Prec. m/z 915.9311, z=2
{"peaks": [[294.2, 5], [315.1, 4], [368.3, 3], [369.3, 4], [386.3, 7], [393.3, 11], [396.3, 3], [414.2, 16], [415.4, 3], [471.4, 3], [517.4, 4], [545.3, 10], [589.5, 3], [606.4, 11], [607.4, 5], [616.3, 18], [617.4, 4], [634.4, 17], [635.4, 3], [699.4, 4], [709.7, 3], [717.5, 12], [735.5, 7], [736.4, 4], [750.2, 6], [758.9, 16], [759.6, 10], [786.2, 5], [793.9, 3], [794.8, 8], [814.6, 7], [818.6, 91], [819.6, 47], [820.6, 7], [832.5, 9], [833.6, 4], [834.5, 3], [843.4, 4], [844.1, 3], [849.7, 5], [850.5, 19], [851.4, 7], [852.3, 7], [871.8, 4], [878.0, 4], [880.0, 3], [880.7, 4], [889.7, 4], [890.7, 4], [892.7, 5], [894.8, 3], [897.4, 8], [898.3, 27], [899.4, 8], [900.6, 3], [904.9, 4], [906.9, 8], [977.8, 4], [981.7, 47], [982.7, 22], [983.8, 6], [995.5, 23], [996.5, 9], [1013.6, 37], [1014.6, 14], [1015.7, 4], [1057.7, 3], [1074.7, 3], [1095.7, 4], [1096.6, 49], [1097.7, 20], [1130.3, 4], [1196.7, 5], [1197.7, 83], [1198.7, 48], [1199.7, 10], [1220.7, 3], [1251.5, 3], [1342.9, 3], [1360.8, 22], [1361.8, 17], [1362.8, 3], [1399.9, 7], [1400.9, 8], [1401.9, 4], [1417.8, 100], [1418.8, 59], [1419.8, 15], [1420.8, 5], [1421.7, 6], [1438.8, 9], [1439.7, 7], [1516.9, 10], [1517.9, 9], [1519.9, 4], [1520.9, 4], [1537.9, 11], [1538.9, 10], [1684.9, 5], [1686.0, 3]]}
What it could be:
  GAN[Deamidated]AVGYTN[Deamidated]YPDNVVFK, 90%
Mods: deamidation on N3 and deamidation on N9 | Elemental formula: C83H119N19O28 | Monoisotopic mass: 1829.8472 Da | Mass error: +0.2 ppm | Share of listed intensity explained: 76% | Order taken from the database: G1-N3, P11-V14, F16-K17
Marked peaks: 294.2 is y2 | 393.3 is y3 | 818.6 is y7 | 981.7 is y8 | 1096.6 is y9 | 1197.7 is y10 | 1360.8 is y11 | 1417.8 is y12 | 1516.9 is y13 | 758.9 is y13^2+ | 794.8 is y14^2+ | 315.1 is b4 | 414.2 is b5 | 471.4 is b6 | 634.4 is b7 | 735.5 is b8 | 850.5 is b9 | 1013.6 is b10 | 1438.8 is b14 | 1537.9 is b15 | 589.5 is y5-NH3 | 396.3 is b5-H2O | 616.3 is b7-H2O | 717.5 is b8-H2O | 832.5 is b9-H2O | 995.5 is b10-H2O | 1421.7 is b14-NH3 | 1519.9 is b15-H2O | 386.3 is a5 | 606.4 is y5 or a7 | 906.9 is precursor-H2O^2+ | 415.4 is b5 M+1 | 635.4 is b7 M+1 | 736.4 is b8 M+1 | 819.6 is y7 M+1 | 851.4 is b9 M+1 | 982.7 is y8 M+1 | 1014.6 is b10 M+1 | 1097.7 is y9 M+1 | 1198.7 is y10 M+1 | 1361.8 is y11 M+1 | 1418.8 is y12 M+1 | 1439.7 is b14 M+1 | 1517.9 is y13 M+1 | 1538.9 is b15 M+1

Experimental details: The sample under study is from Homo sapiens. The study maps proteins bound to the long non-coding RNA TUG1 in HEK293T cells by CRISPR-guided proximity biotinylation (CARPID) followed by quantitative mass spectrometry, under normal conditions and after camptothecin treatment. MALAT1-targeted CARPID serves as a specificity comparison. Sample conditions: strain: HEK293T; material: cells; treatment: bait: MALAT1-targeting guide RNA; method: CARPID proximity labelling, LC-MS/MS. The digestion used trypsin. Fragment tolerance: 0.5 m/z.